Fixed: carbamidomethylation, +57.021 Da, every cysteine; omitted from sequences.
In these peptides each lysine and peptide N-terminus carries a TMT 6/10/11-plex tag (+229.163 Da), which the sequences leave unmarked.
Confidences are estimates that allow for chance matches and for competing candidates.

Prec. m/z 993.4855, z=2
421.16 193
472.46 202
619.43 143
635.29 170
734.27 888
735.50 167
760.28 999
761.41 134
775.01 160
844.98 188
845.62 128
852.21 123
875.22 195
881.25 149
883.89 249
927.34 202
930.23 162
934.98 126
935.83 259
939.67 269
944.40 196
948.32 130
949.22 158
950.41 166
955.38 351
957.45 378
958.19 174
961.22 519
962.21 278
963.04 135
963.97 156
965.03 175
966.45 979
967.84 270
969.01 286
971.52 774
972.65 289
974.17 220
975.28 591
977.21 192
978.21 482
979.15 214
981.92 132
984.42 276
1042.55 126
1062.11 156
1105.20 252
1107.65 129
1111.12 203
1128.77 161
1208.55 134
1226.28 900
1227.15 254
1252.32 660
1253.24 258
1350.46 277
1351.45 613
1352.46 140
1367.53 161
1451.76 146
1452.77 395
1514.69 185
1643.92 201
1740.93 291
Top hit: LEFDFTEDTGNIEAR, 0.99
Modifications: only the fixed ones
Chemical formula: C84[13C]4H133N20[15N]O31
Precursor error: -0.8 ppm
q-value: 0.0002
Source protein: Transforming acidic coiled-coil-containing protein 1 (TACC1, O75410)
Location: 320-334
Species: Homo sapiens
Order not fixed by the main ion series: L1-E2, T6-E7, T9-R15
Labelled peaks:
421.16 193 unassigned
472.46 202 unassigned
619.43 143 b(3)
635.29 170 unassigned
734.27 888 b(4)
735.50 167 unassigned
760.28 999 y(7)
761.41 134 y(7) iso1
775.01 160 unassigned
844.98 188 unassigned
845.62 128 unassigned
852.21 123 unassigned
875.22 195 y(8)
881.25 149 b(5)
883.89 249 unassigned
927.34 202 unassigned
930.23 162 unassigned
934.98 126 unassigned
935.83 259 unassigned
939.67 269 unassigned
944.40 196 unassigned
948.32 130 unassigned
949.22 158 unassigned
950.41 166 unassigned
955.38 351 unassigned
957.45 378 unassigned
958.19 174 unassigned
961.22 519 unassigned
962.21 278 unassigned
963.04 135 unassigned
963.97 156 unassigned
965.03 175 unassigned
966.45 979 unassigned
967.84 270 unassigned
969.01 286 unassigned
971.52 774 unassigned
972.65 289 unassigned
974.17 220 unassigned
975.28 591 unassigned
977.21 192 unassigned
978.21 482 unassigned
979.15 214 unassigned
981.92 132 unassigned
984.42 276 parent-H2O++
1042.55 126 unassigned
1062.11 156 unassigned
1105.20 252 y(10)
1107.65 129 unassigned
1111.12 203 unassigned
1128.77 161 unassigned
1208.55 134 b(8)-H2O
1226.28 900 b(8)
1227.15 254 b(8) iso1
1252.32 660 y(11)
1253.24 258 y(11) iso1
1350.46 277 y(12)-NH3
1351.45 613 unassigned
1352.46 140 unassigned
1367.53 161 y(12)
1451.76 146 unassigned
1452.77 395 unassigned
1514.69 185 y(13)
1643.92 201 unassigned
1740.93 291 unassigned

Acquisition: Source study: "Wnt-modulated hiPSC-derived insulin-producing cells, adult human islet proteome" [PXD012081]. organism=Homo sapiens. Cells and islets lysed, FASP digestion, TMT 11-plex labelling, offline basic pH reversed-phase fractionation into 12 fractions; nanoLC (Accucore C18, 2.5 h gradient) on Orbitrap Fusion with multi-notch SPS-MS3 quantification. Experimental condition: run type: fraction series; material: hiPSC-derived pancreatic endocrine cells and adult pancreatic islets (mixed in TMT pool); extract: basic pH reversed-phase peptide fraction. The sample was digested using trypsin. The instrument was Orbitrap Fusion, and the fragmentation method was CID. Expect fragment mass errors of up to 0.5 m/z.